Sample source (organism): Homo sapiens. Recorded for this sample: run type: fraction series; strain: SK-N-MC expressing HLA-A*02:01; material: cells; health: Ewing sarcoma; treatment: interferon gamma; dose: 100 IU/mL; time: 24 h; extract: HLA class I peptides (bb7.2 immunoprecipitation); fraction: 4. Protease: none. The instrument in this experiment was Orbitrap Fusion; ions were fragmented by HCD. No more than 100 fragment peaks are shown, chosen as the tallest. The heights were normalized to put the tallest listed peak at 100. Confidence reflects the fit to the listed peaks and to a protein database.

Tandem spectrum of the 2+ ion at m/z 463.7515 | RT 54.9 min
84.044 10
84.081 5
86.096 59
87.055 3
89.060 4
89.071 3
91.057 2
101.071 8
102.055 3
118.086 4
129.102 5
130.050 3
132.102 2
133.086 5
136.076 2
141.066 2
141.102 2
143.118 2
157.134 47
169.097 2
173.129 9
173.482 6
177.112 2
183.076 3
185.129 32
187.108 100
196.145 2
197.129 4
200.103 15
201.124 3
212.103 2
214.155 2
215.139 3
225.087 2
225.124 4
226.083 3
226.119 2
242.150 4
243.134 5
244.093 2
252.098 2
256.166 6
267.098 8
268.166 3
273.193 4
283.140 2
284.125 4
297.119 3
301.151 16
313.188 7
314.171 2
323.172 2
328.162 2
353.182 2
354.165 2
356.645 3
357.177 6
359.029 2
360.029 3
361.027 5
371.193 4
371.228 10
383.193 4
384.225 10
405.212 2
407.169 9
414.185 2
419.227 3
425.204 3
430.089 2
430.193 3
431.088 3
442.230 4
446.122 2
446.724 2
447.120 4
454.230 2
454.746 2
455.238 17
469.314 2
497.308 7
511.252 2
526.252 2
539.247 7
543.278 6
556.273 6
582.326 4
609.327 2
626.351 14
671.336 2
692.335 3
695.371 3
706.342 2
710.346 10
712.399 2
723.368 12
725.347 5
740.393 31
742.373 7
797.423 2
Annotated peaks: 84.044 = imm(E-H2O) | 86.096 = imm(L/I) | 87.055 = imm(N) | 101.071 = imm(Q) | 102.055 = imm(E) | 157.134 = a2 | 169.097 = y2-H2O | 185.129 = b2 | 187.108 = y2 | 200.103 = internal-AQ | 212.103 = internal-NP | 214.155 = internal-QL-CO | 215.139 = internal-LE-CO | 225.124 = internal-LE-H2O | 226.083 = internal-EN-H2O | 242.150 = internal-QL | 243.134 = internal-LE | 244.093 = internal-EN | 256.166 = b3 | 283.140 = y3-H2O | 284.125 = y3-NH3 | 301.151 = y3 | 313.188 = internal-LAQ | 353.182 = internal-QLE-H2O | 357.177 = internal-LEN | 371.193 = internal-QLE | 384.225 = b4 | 430.193 = y4 | 442.230 = internal-AQLE | 454.230 = internal-LENP | 454.746 = p-H2O++ | 455.238 = p-NH3++ | 469.314 = a5 | 497.308 = b5 | 526.252 = y5-NH3 | 543.278 = y5 | 609.327 = b6-NH3 | 626.351 = b6 | 671.336 = y6 | 712.399 = a7 | 723.368 = b7-NH3 | 725.347 = y7-NH3 | 740.393 = b7 | 742.373 = y7
Candidate: ALAQLENPA [99%]
Calculated monoisotopic mass: 925.4869 Da
Precursor mass error: +1.7 ppm
Bond coverage: 6 of 8
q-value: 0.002
From protein: Guanylate-binding protein 4 (GBP4, Q96PP9)
Residues: 332-340
Species: Homo sapiens
Observed mass: 925.488 Da